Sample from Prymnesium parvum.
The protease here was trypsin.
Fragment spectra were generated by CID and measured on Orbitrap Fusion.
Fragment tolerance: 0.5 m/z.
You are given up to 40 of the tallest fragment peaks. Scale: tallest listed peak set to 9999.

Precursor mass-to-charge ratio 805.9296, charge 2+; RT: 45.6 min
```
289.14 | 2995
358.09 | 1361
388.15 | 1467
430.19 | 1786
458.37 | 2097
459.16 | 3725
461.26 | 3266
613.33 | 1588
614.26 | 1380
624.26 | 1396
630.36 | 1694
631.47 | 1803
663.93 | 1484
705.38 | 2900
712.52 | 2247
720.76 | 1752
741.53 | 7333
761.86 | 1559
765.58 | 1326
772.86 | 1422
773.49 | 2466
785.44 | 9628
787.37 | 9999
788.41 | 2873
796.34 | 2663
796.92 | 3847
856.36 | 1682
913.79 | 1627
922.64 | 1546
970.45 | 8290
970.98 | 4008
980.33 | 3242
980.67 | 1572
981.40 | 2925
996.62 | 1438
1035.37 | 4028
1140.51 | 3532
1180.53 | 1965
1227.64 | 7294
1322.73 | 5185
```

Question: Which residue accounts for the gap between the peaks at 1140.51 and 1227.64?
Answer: The two peaks differ by 87.13; this matches serine (S), residue mass 87.03.

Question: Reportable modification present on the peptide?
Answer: Negative.

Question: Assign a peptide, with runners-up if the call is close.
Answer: AVNVSGLGGAPVKGDGGR
Certainty: 99%

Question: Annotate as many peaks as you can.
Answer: 289.14 y_3, 461.26 y_5, 613.33 a_7, 624.26 b_7-NH3, 663.93 y_15^2+, 785.44 y_8, 796.92 precursor-H2O^2+, 856.36 y_9, 970.45 y_11, 1140.51 y_13, 1227.64 y_14, 1322.73 b_15

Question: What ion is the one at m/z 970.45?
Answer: Peak at m/z 970.45, assigned y_11: the last 11 residues (GGAPVKGDGGR), charge 1+.

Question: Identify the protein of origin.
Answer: CSD domain-containing protein (AB1Y20_005265, A0AB34J5C2), residues 64 to 81.

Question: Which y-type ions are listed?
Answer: y3, y5, y8, y9, y11, y13, y14 and y15.